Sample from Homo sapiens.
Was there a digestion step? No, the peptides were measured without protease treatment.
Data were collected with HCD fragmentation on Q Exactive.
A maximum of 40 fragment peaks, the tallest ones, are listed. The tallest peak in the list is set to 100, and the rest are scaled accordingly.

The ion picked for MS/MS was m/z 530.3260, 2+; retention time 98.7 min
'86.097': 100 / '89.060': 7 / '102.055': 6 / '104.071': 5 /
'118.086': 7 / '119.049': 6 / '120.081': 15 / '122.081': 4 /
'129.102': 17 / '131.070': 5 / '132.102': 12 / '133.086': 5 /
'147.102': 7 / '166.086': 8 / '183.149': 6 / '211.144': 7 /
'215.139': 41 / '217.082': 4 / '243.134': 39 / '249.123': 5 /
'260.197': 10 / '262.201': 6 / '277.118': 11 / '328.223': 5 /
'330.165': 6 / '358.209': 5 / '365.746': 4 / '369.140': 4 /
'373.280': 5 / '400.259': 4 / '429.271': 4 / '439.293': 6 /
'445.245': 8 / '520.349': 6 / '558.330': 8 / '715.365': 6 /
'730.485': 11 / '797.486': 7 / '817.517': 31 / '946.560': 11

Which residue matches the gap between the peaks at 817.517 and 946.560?
The residue matching the gap of 129.043 is glutamate (E), residue mass 129.043.

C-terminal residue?
That is leucine or isoleucine (L/I).

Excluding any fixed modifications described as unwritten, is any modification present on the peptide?
The answer is no.

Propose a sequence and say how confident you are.
IESPLFLKL
Conf.: firm, 99%
Not ruled out: none in contention

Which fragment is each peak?
86.097,Imm-L/I
102.055,Imm-E
120.081,Imm-F
132.102,y_1+
183.149,int PL-CO
211.144,int PL
215.139,a_2+
217.082,int ES
243.134,b_2+
260.197,y_2+
330.165,b_3+
358.209,int PLF
365.746,y_6++
373.280,y_3+
400.259,y_7-H2O++
445.245,int SPLF
520.349,y_4+
730.485,y_6+
817.517,y_7+
946.560,y_8+

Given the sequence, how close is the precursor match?
m/z (calc) = 530.3261; error = -0.1 ppm.

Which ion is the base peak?
At m/z 86.097: Imm-L/I, corresponding to the immonium ion of leucine or isoleucine.